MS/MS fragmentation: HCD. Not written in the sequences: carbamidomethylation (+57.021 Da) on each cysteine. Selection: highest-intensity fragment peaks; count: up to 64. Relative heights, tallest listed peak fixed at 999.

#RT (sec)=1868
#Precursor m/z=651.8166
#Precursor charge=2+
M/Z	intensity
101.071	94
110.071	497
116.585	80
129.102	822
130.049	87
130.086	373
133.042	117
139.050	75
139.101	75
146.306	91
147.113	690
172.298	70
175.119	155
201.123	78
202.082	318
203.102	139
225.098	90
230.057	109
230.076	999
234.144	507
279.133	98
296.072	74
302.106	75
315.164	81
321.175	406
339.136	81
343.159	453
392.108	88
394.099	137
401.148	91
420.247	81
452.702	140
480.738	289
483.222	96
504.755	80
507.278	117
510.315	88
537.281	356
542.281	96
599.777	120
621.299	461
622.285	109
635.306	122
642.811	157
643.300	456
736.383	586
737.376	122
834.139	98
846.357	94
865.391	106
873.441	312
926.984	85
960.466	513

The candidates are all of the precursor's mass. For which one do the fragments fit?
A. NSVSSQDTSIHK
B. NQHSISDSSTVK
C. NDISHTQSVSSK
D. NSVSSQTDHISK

It is C, NDISHTQSVSSK.

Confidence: confident
Peaks accounted for: 147.113 y1 | 234.144 y2 | 321.175 y3 | 420.247 y4 | 507.278 y5 | 736.383 y7 | 873.441 y8 | 960.466 y9 | 480.738 y9²⁺ | 537.281 y10²⁺ | 230.076 b2 | 343.159 b3 | 129.102 y1-H2O | 130.086 y1-NH3 | 483.222 b9-NH3²⁺ | 202.082 a2 | 315.164 a3 | 642.811 precursor-H2O²⁺ | 643.300 precursor-NH3²⁺ | 201.123 internal IS | 225.098 internal SH | 101.071 immonium Q | 110.071 immonium H